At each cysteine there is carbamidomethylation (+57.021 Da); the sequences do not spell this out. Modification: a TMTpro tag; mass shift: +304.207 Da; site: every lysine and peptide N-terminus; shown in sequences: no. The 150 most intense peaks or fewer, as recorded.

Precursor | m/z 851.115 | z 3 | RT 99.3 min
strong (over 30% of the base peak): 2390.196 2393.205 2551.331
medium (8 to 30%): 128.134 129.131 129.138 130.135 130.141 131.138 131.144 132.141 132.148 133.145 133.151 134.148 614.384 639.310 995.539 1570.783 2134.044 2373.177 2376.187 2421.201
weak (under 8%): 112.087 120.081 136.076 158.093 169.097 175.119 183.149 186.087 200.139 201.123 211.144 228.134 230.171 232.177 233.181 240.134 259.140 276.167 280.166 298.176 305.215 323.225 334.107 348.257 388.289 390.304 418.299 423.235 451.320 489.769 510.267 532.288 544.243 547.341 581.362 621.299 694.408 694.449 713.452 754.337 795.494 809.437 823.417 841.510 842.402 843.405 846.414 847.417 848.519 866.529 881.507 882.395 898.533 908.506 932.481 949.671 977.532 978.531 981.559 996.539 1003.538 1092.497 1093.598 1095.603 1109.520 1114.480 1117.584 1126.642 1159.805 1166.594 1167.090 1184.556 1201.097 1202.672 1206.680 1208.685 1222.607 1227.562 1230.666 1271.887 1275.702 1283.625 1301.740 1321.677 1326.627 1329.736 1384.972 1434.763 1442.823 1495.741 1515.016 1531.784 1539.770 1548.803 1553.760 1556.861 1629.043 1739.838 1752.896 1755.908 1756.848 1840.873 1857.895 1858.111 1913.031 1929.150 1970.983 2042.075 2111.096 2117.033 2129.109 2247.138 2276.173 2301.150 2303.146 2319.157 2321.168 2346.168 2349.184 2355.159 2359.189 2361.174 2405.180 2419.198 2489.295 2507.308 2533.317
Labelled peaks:
* 175.119 = y1
* 276.167 = y2
* 423.235 = y3
* 510.267 = y4
* 639.310 = y5
* 754.337 = y6
* 882.395 = y7
* 1109.520 = y9
* 1222.607 = y10
* 1321.677 = y11
* 1434.763 = y12
* 1548.803 = y13
* 843.405 = y14^2
* 1756.848 = y15
* 1857.895 = y16
* 1970.983 = y17
* 2134.044 = y18
* 418.299 = b1
* 581.362 = b2
* 694.449 = b3
* 795.494 = b4
* 866.529 = b5
* 1003.538 = b6
* 1117.584 = b7
* 1230.666 = b8
* 1329.736 = b9
* 1442.823 = b10
* 1556.861 = b11
* 1913.031 = b14
* 2042.075 = b15
* 2129.109 = b16
* 2276.173 = b17
* 158.093 = y1-NH3
* 259.140 = y2-NH3
* 621.299 = y5-H2O
* 1092.497 = y9-NH3
* 1531.784 = y13-NH3
* 1840.873 = y16-NH3
* 2117.033 = y18-NH3
* 848.519 = b5-H2O
* 2111.096 = b16-H2O
* 390.304 = a1
* 1202.672 = a8
* 1301.740 = a9
* 2551.331 = p
* 112.087 = Imm-R-NH3
* 120.081 = Imm-F
* 136.076 = Imm-Y
* 305.215 = cleaved tag
* 128.134 = reporter ion
* 129.131 = reporter ion
* 129.138 = reporter ion
* 130.135 = reporter ion
* 130.141 = reporter ion
* 131.138 = reporter ion
* 131.144 = reporter ion
* 132.141 = reporter ion
* 132.148 = reporter ion
* 133.145 = reporter ion
* 133.151 = reporter ion
* 134.148 = reporter ion
What it could be:
* IYLTADNLVLNLQDESFTR with a sodium ion in place of a proton (+21.982 Da); the site is not settled (confidence 90%)
Protein: Prohibitin-2 (Phb2, Q5XIH7)
Location: 271-289
Organism: Rattus norvegicus
Neutral mass: 2550.323 Da

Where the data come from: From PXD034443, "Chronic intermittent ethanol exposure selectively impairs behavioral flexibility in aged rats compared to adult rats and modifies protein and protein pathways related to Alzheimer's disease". The sample under study is from Rattus norvegicus. Recorded for this sample: material: hippocampus; time: aged (70 weeks old at start); tmt mix: ethanol gavage and water gavage rats; fraction: 7. Peptides were produced with trypsin as the protease. The measurements were made on Q Exactive HF.